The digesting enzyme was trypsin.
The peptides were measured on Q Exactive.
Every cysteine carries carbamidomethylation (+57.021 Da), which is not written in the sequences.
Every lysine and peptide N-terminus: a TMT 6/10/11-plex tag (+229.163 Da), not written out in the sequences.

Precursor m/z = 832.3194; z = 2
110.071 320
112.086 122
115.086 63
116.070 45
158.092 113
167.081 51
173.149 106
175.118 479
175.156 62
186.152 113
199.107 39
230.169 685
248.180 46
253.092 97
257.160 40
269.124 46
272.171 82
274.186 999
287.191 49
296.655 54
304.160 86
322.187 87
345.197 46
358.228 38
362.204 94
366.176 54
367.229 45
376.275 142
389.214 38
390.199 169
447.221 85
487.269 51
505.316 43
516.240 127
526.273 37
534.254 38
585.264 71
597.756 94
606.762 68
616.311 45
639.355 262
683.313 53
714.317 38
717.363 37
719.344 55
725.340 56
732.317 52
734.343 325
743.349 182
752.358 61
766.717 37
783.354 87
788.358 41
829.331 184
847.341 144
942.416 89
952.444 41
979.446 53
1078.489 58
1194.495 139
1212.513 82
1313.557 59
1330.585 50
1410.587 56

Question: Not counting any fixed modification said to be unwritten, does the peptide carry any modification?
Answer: Yes, this peptide carries phosphorylation on S3 and phosphorylation on S4.

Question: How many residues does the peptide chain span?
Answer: It has 11 residues.

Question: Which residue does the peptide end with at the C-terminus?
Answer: R = arginine.

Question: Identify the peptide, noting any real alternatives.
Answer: CGS(+79.97)S(+79.97)EDLHDVR - very strong

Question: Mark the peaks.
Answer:
| m/z | ion |
|---|---|
| 175.118 | y1+ +R |
| 274.186 | y2+ +V |
| 389.214 | y3+ +D |
| 526.273 | y4+ +H |
| 639.355 | y5+ +L |
| 390.199 | b1+ +C |
| 447.221 | b2+ +G |
| 158.092 | y1-NH3+ |
| 257.160 | y2-NH3+ |
| 952.444 | y8-H3PO4+ |
| 516.240 | b3-H3PO4+ |
| 362.204 | a1+ |
| 366.176 | int DLH |
| 110.071 | Imm-H |
| 112.086 | Imm-R-NH3 |
| 230.169 | tag ion |

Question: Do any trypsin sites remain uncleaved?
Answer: The peptide contains none.

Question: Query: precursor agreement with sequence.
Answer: Calc. m/z 832.3229, error -4.2 ppm.

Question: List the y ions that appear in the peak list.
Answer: y1, y2, y3, y4 and y5.

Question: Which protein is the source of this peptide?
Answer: Isoform 2 of Hepatoma-derived growth factor-related protein 2 (HDGFL2, Q7Z4V5-2), residues 631 to 641.